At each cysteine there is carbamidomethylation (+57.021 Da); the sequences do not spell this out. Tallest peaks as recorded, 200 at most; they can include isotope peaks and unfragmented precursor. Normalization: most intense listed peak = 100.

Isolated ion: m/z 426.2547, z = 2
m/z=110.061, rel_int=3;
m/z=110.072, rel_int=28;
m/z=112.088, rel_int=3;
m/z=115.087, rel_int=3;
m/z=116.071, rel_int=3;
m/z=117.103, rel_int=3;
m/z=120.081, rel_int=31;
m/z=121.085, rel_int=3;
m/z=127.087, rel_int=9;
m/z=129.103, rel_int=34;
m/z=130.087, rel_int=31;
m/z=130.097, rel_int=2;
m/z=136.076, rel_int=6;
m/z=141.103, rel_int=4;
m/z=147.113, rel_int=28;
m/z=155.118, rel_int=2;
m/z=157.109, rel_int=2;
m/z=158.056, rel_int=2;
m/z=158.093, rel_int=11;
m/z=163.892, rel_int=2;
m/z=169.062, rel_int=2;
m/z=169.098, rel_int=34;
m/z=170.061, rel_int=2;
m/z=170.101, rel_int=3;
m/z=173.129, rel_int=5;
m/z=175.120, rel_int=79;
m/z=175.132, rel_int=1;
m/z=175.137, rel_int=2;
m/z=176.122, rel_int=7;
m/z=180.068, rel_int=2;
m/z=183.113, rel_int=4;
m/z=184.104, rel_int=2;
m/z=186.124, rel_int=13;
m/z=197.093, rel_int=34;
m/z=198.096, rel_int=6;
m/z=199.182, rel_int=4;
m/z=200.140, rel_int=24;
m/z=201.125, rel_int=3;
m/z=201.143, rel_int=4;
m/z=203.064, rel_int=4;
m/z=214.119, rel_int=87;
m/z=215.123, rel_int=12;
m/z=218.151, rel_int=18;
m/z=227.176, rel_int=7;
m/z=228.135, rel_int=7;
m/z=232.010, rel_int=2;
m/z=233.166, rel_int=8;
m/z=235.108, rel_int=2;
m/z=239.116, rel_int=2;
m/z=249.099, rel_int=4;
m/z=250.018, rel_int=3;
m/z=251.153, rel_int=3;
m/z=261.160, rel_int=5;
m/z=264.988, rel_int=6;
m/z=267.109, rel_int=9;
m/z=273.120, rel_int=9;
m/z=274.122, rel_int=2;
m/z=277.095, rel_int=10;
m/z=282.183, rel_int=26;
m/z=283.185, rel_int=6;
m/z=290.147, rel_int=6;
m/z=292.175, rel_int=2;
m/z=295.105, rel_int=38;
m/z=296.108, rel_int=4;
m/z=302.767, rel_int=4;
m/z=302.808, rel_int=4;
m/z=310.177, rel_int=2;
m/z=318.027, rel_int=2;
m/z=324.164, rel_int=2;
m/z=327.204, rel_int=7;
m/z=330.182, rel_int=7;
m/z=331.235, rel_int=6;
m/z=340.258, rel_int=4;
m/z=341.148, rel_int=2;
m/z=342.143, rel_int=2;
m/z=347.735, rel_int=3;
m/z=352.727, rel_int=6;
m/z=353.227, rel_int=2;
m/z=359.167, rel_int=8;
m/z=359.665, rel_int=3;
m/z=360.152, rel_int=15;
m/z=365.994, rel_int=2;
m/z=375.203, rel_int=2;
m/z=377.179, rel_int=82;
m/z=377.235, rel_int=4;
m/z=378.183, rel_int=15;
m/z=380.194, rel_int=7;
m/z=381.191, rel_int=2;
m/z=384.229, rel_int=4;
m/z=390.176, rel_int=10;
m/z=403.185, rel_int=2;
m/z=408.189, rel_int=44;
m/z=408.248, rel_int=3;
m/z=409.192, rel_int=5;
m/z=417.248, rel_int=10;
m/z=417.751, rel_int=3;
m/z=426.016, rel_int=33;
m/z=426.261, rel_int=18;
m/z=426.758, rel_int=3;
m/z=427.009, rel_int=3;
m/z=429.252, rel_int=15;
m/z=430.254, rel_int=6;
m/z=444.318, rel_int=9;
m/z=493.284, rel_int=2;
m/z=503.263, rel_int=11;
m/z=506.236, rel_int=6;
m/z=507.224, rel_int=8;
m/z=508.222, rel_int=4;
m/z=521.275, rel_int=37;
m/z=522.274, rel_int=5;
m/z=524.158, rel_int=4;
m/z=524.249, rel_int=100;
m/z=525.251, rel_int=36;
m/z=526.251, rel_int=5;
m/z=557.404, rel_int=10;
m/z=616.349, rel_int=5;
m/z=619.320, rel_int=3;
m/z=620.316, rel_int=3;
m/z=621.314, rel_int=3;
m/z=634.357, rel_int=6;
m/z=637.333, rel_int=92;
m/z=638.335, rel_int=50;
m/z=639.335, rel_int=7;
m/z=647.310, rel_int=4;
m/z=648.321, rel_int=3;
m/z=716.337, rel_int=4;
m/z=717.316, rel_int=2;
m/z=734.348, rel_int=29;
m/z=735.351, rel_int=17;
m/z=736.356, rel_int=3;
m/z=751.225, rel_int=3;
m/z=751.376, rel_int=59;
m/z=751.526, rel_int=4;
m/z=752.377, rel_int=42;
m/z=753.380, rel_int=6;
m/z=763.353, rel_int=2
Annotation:
147.113 y1
218.151 y2
331.235 y3
444.318 y4
557.404 y5
347.735 y6^2+
295.105 b2
408.189 b3
521.275 b4
634.357 b5
129.103 y1-18
130.087 y1-17
200.140 y2-18
201.125 y2-17
277.095 b2-18
390.176 b3-18
503.263 b4-18
616.349 b5-18
267.109 a2
380.194 a3
417.248 precursor-18^2+
340.258 LLL internal
110.072 H immonium
201.143 y2-18 isotope
296.108 b2 isotope
409.192 b3 isotope
417.751 precursor-18^2+ isotope
522.274 b4 isotope
Proposed sequence: [+27.9949]-EHLLLAK
P(correct): 85%
Close rivals: none
PTMs: formylation on the N-terminus | Formula: C39H66N10O11 | Monoisotopic mass: 850.4913 Da | Explained intensity: 24% | Backbone bonds with an ion: 6 of 6

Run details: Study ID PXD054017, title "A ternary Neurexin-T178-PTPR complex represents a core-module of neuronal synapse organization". Species in the dataset: Mus musculus and Rattus norvegicus. Enzyme: trypsin. Dissociation method: HCD.